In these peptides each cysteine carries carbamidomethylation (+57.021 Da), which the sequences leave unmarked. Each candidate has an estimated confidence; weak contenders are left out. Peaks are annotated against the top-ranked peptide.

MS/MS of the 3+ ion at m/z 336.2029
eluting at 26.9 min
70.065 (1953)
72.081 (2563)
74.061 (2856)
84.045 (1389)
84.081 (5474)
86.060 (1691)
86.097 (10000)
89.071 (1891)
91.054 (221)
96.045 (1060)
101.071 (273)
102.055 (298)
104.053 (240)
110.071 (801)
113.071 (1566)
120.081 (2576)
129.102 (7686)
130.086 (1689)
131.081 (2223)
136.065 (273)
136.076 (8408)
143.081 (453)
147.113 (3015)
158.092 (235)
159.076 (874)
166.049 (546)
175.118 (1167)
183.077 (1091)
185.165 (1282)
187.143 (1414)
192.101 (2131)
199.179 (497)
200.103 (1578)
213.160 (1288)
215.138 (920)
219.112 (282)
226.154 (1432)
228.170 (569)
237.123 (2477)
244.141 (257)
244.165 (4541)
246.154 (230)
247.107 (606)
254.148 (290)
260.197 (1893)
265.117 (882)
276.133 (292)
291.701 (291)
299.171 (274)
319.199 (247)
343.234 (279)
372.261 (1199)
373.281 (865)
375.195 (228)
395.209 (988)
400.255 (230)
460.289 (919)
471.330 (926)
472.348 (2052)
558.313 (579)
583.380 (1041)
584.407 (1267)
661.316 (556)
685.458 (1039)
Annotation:
  147.113 y1 +K
  74.061 y1++
  244.165 y2 +P
  372.261 y3 +K
  471.330 y4 +V
  584.407 y5 +L
  685.458 y6 +T
  343.234 y6++
  159.076 b2 +GT
  129.102 y1-H2O
  130.086 y1-NH3
  226.154 y2-H2O
  131.081 a2
  185.165 LV-CO internal
  187.143 TL-CO internal
  213.160 LV internal
  215.138 TL internal
  228.170 VK internal
  237.123 TY-CO internal
  247.107 TY-H2O internal
  265.117 TY internal
  70.065 Imm-P
  72.081 Imm-V
  84.081 Imm-K-NH3
  86.097 Imm-L/I
  136.076 Imm-Y
Call: GTYTLVKPK [almost certain, 99%]
Modified residues: none
Precursor error: +1.0 ppm
Bond coverage: 7 of 8
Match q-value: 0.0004
Protein match: Protein kinase domain-containing protein (MEDL_5292, A0A8S3Q028)
Order not shown by the fragments: G1-T2

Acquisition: Sample: Mytilus edulis. Sample conditions: material: digestive gland mitochondria; extract: phosphoprotein enrichment; treatment: normoxic control. Digestion of the proteins employed trypsin. What were the spectra measured on? Q Exactive.